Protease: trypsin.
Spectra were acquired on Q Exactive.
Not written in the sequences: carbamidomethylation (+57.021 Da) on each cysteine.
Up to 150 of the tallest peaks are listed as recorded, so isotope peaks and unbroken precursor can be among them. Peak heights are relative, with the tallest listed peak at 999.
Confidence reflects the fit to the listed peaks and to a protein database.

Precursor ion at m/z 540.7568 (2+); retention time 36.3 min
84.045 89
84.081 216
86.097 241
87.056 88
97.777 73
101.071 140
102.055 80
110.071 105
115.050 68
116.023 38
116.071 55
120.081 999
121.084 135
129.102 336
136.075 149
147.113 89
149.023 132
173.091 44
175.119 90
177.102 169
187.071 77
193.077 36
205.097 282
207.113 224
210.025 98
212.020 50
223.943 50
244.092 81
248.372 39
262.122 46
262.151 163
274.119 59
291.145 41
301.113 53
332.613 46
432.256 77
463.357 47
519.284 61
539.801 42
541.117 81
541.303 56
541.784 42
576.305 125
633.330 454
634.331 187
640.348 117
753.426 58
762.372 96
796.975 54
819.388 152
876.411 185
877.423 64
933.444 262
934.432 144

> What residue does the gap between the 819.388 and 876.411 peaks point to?
Gap of 57.023 observed, consistent with residue mass 57.021 for glycine (G).

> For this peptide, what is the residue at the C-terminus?
Arginine [R].

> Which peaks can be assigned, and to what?
- y1+ +R, 175.119
- y2+ +S, 262.151
- y4+ +AV, 432.256
- y5+ +S, 519.284
- y6+ +G, 576.305
- y7+ +G, 633.330
- y8+ +E, 762.372
- y9+ +G, 819.388
- y10+ +G, 876.411
- y11+ +G, 933.444
- b2+ +FG, 205.097
- b3+ +G, 262.122
- a2+, 177.102
- internal GG-CO, 87.056
- internal GG, 115.050
- internal GE, 187.071
- internal GGE, 244.092
- internal GGGE, 301.113
- E-H2O immonium, 84.045
- E immonium, 102.055
- F immonium, 120.081
- F immonium M+1, 121.084
- y7+ M+1, 634.331

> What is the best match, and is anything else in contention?
FGGGEGGSAVSR - 0.99

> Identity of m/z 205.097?
The peak at m/z 205.097 belongs to b2+, i.e. the first 2 residues (FG), charge 1+.

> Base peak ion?
m/z 120.081: F immonium, the immonium ion of phenylalanine.